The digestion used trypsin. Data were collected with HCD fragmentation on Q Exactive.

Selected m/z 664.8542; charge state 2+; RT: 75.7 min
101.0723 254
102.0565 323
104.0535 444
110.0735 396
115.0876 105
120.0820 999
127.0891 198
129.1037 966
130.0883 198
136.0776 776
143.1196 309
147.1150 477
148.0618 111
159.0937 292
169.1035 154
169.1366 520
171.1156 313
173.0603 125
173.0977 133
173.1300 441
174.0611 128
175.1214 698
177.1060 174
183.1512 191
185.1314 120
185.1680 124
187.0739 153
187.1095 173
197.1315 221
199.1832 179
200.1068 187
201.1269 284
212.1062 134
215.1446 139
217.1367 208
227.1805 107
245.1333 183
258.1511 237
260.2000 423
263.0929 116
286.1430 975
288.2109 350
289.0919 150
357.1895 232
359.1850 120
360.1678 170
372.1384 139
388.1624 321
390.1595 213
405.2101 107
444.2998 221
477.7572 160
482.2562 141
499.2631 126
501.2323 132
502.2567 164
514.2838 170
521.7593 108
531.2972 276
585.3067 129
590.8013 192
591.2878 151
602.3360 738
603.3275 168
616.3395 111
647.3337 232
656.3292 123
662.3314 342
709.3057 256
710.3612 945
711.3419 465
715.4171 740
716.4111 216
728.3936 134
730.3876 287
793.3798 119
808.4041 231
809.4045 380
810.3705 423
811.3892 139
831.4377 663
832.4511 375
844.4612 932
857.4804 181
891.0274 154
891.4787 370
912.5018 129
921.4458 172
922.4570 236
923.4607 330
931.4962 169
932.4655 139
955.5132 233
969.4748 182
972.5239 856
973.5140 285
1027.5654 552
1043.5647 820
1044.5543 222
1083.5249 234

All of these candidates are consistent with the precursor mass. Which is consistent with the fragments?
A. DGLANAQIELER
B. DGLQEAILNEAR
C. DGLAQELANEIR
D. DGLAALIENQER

It's C: DGLAQELANEIR.

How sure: 99%
Matched peaks: 101.0723 [immonium Q]; 102.0565 [immonium E]; 173.0603 [b2]; 175.1214 [y1]; 258.1511 [a3]; 286.1430 [b3]; 288.2109 [y2]; 477.7572 [y8-H2O++]; 531.2972 [y4]; 585.3067 [y5-NH3]; 602.3360 [y5]; 656.3292 [precursor-NH3++]; 715.4171 [y6]; 844.4612 [y7]; 972.5239 [y8]; 1043.5647 [y9]